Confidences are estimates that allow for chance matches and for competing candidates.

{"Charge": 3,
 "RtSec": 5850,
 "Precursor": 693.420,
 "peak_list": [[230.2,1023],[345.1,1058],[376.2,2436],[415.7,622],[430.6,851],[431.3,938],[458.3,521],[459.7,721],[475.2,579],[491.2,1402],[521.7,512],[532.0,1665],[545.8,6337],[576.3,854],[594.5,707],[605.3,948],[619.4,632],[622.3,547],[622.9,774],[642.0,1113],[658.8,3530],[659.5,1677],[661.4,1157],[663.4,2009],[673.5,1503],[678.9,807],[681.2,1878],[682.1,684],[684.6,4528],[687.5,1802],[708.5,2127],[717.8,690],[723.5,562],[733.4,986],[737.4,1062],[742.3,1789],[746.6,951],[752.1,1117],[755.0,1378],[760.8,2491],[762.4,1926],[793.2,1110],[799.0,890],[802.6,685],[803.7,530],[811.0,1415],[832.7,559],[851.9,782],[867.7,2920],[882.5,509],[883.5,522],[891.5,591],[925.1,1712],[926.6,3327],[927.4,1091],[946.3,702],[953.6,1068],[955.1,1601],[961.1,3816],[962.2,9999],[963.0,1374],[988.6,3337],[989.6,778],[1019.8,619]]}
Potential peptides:
- [TMT6plex]-DLFQK[TMT6plex]PEVSTVK[TMT6plex] | firm
Mods: a TMT 6/10/11-plex tag on the N-terminus, a TMT 6/10/11-plex tag on K5 and a TMT 6/10/11-plex tag on K12 | Theoretical neutral mass: 2077.2392 Da | Intensity explained: 39% | Cleavages seen: 11 of 11 | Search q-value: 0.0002 | Protein: Heat shock 70 kDa protein 12A (HSPA12A, O43301) | Residues: 465-476 | Organism: Homo sapiens | Stretches of unproven order: none
Fragment matches: 376.2 -> y1, 475.2 -> y2, 576.3 -> y3, 663.4 -> y4, 762.4 -> y5, 891.5 -> y6, 988.6 -> y7, 673.5 -> y8++, 737.4 -> y9++, 811.0 -> y10++, 867.7 -> y11++, 345.1 -> b1, 605.3 -> b3, 733.4 -> b4, 545.8 -> b5++, 594.5 -> b6++, 658.8 -> b7++, 708.5 -> b8++, 752.1 -> b9++, 851.9 -> b11++, 687.5 -> prec-H2O+++, 989.6 -> y7 13C

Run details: The sample derives from Homo sapiens. The protein sample was treated with trypsin for digestion. Setup: Orbitrap Fusion, CID. Fragment m/z values are accurate only to about 0.5.